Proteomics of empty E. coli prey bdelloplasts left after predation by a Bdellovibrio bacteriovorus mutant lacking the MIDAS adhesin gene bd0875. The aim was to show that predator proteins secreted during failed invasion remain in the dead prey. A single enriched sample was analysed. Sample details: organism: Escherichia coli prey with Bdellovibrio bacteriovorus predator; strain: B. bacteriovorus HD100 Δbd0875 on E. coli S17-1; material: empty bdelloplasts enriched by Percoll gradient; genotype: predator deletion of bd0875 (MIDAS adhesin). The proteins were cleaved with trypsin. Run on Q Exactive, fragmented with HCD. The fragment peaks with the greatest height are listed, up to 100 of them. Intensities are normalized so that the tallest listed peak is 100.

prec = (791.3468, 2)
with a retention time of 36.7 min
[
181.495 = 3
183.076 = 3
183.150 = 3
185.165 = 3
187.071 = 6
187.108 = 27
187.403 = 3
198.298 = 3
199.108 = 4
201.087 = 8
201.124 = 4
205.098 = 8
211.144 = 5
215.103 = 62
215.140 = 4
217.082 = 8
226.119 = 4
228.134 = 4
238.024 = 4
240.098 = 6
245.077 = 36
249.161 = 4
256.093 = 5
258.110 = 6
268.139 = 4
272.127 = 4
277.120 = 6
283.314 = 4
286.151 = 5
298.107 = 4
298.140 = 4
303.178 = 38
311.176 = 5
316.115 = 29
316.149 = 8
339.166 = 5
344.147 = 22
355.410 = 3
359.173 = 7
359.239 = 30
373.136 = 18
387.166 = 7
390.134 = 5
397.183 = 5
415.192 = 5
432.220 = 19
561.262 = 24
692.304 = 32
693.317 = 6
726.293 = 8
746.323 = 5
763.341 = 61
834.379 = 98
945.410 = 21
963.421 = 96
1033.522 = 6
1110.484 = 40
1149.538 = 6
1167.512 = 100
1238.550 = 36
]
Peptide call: VDEAGFEAAMEEQR - 99%
Modified residues: none; Formula: C65H100N18O26S; Mass error: +0.9 ppm; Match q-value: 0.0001; Neutral mass: 1580.679 Da; Residues the ladder does not order: V1-D2, Q13-R14
Fragment ions:
internal EA-H2O 183.076
a2 187.108
internal EA 201.087
internal GF 205.098
b2 215.103
internal DE-CO 217.082
internal EQ-H2O 240.098
internal DE 245.077
internal EQ 258.110
internal EAA 272.127
internal FE 277.120
y2-NH3 286.151
y2 303.178
internal DEA 316.115
a3 316.149
b3 344.147
internal DEAG 373.136
internal MEE 390.134
y3-NH3 415.192
y3 432.220
y4 561.262
y5 692.304
y6 763.341
y7 834.379
y8-H2O 945.410
y8 963.421
y9 1110.484
y10 1167.512
y11 1238.550